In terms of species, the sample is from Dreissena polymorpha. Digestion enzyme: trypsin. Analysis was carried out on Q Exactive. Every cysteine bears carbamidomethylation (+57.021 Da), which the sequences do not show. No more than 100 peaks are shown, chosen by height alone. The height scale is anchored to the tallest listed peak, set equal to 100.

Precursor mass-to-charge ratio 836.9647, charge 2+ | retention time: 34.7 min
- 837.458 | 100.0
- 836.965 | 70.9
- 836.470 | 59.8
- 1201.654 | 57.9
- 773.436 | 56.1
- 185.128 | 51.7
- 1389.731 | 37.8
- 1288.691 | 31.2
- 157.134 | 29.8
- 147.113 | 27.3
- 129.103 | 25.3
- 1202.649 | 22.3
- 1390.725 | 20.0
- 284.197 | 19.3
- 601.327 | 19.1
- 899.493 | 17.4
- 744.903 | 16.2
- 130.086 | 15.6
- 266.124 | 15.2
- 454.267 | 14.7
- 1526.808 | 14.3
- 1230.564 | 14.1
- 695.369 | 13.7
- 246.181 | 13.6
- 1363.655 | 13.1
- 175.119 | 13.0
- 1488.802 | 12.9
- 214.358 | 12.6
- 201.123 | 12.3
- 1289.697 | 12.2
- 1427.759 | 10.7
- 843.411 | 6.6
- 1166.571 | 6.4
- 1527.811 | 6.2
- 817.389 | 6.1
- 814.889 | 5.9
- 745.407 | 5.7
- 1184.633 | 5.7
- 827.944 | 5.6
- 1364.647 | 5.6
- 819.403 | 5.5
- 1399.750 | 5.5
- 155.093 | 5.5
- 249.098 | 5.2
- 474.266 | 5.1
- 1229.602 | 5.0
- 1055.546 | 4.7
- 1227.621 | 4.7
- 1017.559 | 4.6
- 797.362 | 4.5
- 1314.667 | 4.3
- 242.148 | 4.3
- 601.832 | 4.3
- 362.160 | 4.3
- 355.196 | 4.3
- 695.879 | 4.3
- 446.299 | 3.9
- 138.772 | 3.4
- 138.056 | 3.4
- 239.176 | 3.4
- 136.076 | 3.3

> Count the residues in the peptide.
It contains 16 residues.

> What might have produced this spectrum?
- AIVTSPSGQRTESLVK [99%]

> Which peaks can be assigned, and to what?
y1 147.113 | y2 246.181 | y4 446.299 | y9 1017.559 | y11 1201.654 | y11^2+ 601.327 | y12 1288.691 | y13 1389.731 | y13^2+ 695.369 | y14 1488.802 | y14^2+ 744.903 | b2 185.128 | b3 284.197 | b12 1227.621 | b13 1314.667 | b14 1427.759 | b15 1526.808 | y1-H2O 129.103 | y1-NH3 130.086 | y11-NH3 1184.633 | b5-H2O 454.267 | a2 157.134 | a14 1399.750 | precursor^2+ 836.965 | internal VT 201.123 | y11^2+ isotope 601.832 | y14^2+ isotope 745.407 | y11 isotope 1202.649 | y12 isotope 1289.697 | y13 isotope 1390.725 | b15 isotope 1527.811

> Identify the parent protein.
Uncharacterized protein (DPMN_118122, A0A9D4JN80), residues 2524 to 2539.